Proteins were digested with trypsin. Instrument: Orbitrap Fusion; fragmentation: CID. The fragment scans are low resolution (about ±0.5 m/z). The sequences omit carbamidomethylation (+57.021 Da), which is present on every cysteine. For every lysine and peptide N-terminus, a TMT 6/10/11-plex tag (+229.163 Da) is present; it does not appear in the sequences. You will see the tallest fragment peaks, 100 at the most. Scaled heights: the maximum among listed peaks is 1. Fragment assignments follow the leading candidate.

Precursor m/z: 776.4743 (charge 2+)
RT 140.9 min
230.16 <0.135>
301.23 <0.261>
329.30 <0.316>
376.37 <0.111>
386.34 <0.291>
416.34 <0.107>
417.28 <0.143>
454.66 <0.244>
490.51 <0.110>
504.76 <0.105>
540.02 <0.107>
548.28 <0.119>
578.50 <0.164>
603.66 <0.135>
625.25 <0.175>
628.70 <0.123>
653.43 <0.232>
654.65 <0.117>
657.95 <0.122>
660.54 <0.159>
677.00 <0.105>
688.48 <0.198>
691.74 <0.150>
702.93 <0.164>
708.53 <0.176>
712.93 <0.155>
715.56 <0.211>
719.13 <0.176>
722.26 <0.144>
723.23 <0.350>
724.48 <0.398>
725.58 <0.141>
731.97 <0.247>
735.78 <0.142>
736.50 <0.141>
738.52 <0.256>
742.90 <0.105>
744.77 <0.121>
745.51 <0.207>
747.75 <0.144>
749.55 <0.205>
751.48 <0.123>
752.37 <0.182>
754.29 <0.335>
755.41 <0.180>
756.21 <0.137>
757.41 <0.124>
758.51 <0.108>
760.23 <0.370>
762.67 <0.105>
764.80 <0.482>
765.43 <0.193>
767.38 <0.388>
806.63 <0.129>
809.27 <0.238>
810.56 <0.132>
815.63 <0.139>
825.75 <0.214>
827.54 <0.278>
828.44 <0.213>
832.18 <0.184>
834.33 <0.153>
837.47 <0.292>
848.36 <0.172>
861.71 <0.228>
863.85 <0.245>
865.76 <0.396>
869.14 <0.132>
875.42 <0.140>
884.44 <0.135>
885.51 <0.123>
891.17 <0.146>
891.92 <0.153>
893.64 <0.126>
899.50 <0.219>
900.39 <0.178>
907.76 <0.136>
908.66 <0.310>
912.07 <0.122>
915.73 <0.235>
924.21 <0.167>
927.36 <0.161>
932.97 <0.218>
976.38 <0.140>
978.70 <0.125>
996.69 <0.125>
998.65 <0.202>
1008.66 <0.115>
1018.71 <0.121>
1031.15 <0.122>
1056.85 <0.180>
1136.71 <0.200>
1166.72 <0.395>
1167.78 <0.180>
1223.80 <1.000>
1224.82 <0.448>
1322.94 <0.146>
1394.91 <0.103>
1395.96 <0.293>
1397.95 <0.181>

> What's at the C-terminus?
R, that is, arginine.

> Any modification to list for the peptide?
No modifications to list.

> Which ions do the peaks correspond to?
y4 at 416.34, y7 at 715.56, y9 at 899.50, y10 at 998.65, y12 at 1166.72, y13 at 1223.80, b1 at 329.30, b2 at 386.34, b5 at 653.43, b6 at 724.48, b8 at 908.66, b10 at 1136.71, y8-H2O at 810.56, a1 at 301.23, parent-H2O++ at 767.38, b6 13C at 725.58, y12 13C at 1167.78, y13 13C at 1224.82

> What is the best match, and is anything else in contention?
1) VGPAVALAVEALGR (99%)